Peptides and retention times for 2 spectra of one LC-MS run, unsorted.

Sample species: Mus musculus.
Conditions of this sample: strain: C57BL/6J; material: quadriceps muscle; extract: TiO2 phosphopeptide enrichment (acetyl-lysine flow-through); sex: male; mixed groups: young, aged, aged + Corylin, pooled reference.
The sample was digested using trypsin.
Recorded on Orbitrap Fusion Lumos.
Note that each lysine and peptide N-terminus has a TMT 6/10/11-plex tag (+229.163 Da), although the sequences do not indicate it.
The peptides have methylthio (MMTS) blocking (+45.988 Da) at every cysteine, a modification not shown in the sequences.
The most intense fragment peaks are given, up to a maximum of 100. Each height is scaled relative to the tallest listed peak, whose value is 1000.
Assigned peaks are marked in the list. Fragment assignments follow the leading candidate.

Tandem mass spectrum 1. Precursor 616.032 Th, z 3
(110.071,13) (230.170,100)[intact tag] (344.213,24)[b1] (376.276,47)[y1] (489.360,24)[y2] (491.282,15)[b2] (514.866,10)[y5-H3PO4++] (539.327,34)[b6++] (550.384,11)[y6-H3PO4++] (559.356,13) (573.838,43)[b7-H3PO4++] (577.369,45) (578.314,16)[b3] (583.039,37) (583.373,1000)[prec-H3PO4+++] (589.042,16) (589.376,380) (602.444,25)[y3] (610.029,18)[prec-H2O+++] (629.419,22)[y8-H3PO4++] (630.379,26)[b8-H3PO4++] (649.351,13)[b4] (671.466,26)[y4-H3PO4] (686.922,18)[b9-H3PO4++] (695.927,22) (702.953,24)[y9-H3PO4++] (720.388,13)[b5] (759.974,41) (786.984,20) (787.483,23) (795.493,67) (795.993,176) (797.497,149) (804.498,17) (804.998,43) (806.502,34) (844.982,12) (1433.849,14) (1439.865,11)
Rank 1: NFSAAKS[+79.9663]LLK (prob. 99%)
tR = 59.6 min

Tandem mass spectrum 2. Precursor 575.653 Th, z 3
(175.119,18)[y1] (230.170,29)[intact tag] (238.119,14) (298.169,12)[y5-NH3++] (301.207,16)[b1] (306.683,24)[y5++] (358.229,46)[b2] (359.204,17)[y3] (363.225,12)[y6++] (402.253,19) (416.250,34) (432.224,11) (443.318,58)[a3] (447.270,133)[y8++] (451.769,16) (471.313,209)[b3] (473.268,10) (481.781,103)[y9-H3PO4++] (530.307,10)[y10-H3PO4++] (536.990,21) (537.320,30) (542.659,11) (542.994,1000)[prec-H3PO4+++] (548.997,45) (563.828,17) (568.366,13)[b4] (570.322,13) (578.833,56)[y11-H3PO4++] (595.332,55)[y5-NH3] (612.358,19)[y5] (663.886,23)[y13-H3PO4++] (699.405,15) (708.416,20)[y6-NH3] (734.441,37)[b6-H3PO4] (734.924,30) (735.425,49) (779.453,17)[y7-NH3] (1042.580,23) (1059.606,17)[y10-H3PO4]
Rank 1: AGLPPS[+79.9663]PALPRPSR (prob. 99%)
tR = 44.2 min